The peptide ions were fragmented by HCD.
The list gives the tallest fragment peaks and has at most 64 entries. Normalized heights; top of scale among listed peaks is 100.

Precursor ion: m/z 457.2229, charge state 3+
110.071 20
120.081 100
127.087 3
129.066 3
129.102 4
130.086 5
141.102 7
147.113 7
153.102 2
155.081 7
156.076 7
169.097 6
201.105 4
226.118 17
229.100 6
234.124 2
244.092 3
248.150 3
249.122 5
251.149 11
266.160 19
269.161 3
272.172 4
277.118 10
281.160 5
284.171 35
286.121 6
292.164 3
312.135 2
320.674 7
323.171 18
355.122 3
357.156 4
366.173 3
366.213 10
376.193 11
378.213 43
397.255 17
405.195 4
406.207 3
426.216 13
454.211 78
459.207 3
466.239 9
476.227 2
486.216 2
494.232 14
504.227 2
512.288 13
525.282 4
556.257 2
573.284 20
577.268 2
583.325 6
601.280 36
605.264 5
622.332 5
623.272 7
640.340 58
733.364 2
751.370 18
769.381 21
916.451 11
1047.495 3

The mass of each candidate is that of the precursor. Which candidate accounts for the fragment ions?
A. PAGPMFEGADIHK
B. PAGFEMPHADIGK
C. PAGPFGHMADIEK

Best fit: A

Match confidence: 99%
Fragment matches:
ion	m/z
imm F	120.081
b5	454.211
y6	640.340
b6	601.280
y2	284.171
y7	769.381
a6	573.284
imm H	110.071
y2-H2O	266.160
y7-H2O	751.370
b4	323.171
b3	226.118
y3	397.255
a5	426.216
IH internal	251.149
y8	916.451
y7-H2O++	376.193
FE internal	277.118
a2	141.102
y1	147.113
y6++	320.674
GP internal	155.081
PM internal	229.100
GPM internal	286.121
b2	169.097
y1-NH3	130.086
FE-CO internal	249.122
y6-H2O	622.332
y1-H2O	129.102
AGPM internal	357.156
PM-CO internal	201.105
GP-CO internal	127.087
GAD internal	244.092
y9	1047.495
y5++	292.164
DIH internal	366.173
AG internal	129.066